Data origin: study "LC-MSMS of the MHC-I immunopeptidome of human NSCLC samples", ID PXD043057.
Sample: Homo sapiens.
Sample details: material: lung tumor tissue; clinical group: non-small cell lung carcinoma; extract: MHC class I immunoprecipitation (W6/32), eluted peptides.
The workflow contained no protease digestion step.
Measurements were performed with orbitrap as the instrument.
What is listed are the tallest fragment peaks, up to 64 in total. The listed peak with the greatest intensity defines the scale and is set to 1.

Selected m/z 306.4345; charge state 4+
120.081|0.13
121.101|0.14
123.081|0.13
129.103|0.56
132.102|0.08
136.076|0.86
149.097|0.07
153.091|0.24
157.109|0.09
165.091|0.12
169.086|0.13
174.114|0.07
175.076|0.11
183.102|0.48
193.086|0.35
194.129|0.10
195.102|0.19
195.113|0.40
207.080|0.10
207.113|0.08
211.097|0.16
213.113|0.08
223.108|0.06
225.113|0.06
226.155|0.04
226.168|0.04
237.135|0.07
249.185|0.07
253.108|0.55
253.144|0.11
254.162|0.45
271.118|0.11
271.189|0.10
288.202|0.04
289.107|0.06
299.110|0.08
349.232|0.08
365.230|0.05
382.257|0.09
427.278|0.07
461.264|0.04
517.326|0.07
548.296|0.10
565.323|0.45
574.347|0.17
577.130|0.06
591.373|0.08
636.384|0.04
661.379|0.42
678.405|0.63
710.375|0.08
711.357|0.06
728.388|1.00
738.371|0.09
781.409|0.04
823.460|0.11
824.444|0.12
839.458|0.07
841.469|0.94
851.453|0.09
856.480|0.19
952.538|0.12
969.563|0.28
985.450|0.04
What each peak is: 120.081 (F immonium), 132.102 (y1), 136.076 (Y immonium), 226.168 (a2), 237.135 (b2-NH3), 254.162 (b2), 288.202 (y2), 365.230 (b3-NH3), 382.257 (b3), 427.278 (y3-NH3), 574.347 (y4-NH3), 591.373 (y4), 661.379 (y5-NH3), 678.405 (y5), 823.460 (y6-H2O), 824.444 (y6-NH3), 841.469 (y6), 952.538 (y7-NH3), 969.563 (y7)
Potential peptides:
* RPKYSFRRL | near certain, 99%
Modified residues: none
Mass error: -0.5 ppm
Explained intensity: 39%
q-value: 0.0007
Protein's organism: Homo sapiens
Precursor neutral mass: 1221.709 Da
Order taken from the database: R1-P2, F6-R7